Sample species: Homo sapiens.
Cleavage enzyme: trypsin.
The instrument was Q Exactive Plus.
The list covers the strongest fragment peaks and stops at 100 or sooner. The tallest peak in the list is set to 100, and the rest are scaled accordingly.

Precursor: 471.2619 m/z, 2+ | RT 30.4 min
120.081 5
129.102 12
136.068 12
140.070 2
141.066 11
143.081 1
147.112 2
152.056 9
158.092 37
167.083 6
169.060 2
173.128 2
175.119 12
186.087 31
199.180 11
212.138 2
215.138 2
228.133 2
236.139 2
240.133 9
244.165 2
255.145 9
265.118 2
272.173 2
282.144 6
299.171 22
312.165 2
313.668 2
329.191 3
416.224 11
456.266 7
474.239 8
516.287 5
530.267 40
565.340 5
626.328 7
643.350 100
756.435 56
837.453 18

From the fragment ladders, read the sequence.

Converting the precursor at m/z 471.2619 (2+) to neutral mass gives 940.509 Da.

y series, C-terminal residue first, counted from water plus a proton (19.018):
y1 175.119: +156.101 = R
y2 272.173: +97.054 = P
y3 329.191: +57.018 = G
y4 416.224: +87.033 = S
y5 530.267: +114.043 = N
y6 643.350: +113.083 = L/I
y7 756.435: +113.085 = L/I
From the final y ion to the full peptide (MH+): 185.08 = perhaps A + N, or G + Q (order unknown)

Reading from the N-terminal end, the b series starts at a proton (1.007):
b2 186.087: +185.080 = perhaps A + N, or G + Q (order unknown)
b3 299.171: +113.084 = L/I

What the steps support is <gap 185.080>LLNSGPR; they leave the rest open. Each L may be isoleucine.

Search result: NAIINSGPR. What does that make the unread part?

- NA: calculated 185.080, observed 185.080
Peptide mass: 940.509 Da (calculated).

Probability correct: 0.99
What each peak is: 175.119 y1; 272.173 y2; 329.191 y3; 416.224 y4; 530.267 y5; 643.350 y6; 756.435 y7; 186.087 b2; 299.171 b3; 255.145 y2-NH3; 312.165 y3-NH3; 626.328 y6-NH3; 313.668 y6-NH3(2+); 169.060 b2-NH3; 282.144 b3-NH3; 158.092 a2; 228.133 int IN